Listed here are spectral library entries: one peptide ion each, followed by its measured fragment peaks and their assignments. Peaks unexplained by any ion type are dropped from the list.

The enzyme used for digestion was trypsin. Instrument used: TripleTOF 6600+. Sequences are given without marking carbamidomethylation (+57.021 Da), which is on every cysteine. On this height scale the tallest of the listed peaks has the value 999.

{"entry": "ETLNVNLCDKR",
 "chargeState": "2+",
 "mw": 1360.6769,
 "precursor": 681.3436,
 "mz_values": [1187.558, 1131.586, 1018.519, 1001.485, 904.475, 805.399, 672.339, 539.283, 458.226, 440.209, 303.214, 175.122],
 "intensity_values": [60, 213, 142, 355, 356, 573, 999, 142, 214, 213, 355, 142],
 "label": ["b10", "y9", "y8", "y8-17", "y7", "y6", "p-18^2", "b5-18", "b4", "b4-18", "y2", "y1"]}
Match probability: 99%

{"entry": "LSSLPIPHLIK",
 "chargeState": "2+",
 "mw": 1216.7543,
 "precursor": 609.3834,
 "mz_values": [1217.759, 1104.684, 1087.663, 1017.658, 930.623, 817.525, 607.390, 593.364, 465.807, 409.264, 401.239, 373.286, 288.153, 270.148, 201.126, 173.129, 130.089],
 "intensity_values": [263, 105, 105, 266, 158, 999, 210, 105, 105, 210, 105, 105, 188, 419, 105, 105, 105],
 "label": ["p", "y10", "y10-17", "y9", "y8", "y7", "y5", "b6-18", "y8^2", "y7^2", "b4", "y3", "b3", "b3-18", "b2", "a2", "y1-17"]}
Match probability: 99%

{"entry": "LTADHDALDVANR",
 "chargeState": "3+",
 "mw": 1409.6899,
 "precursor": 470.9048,
 "mz_values": [1410.693, 1297.612, 1279.603, 1196.563, 1178.554, 1125.525, 1051.509, 1023.509, 1010.499, 952.435, 934.423, 873.440, 837.410, 819.399, 809.414, 758.413, 724.324, 706.317, 696.329, 687.376, 653.287, 574.294, 557.264, 554.266, 538.261, 459.266, 439.157, 425.177, 360.198, 343.174, 324.130, 289.161, 272.133, 268.166, 229.118, 215.139, 215.101, 197.129, 187.143, 187.107, 175.119, 110.071],
 "intensity_values": [115, 999, 81, 826, 67, 78, 34, 17, 130, 445, 51, 133, 159, 26, 160, 117, 386, 65, 64, 152, 53, 666, 16, 14, 16, 396, 41, 25, 520, 19, 28, 76, 13, 15, 14, 225, 32, 24, 271, 53, 29, 18],
 "label": ["p", "y12", "y12-18", "y11", "y11-18", "y10", "b10", "a10", "y9", "b9", "b9-18", "y8", "b8", "b8-18", "a8", "y7", "b7", "b7-18", "a7", "y6", "b6", "y5", "y5-17", "y10-18^2", "b5", "y4", "int(ADHD)", "int(TADH)", "y3", "y3-17", "int(ADH)", "y2", "y2-17", "b3-18", "int(LD)", "b2", "int(DV)", "b2-18", "a2", "int(DV-28)", "y1", "immonium H"]}
Match probability: 99%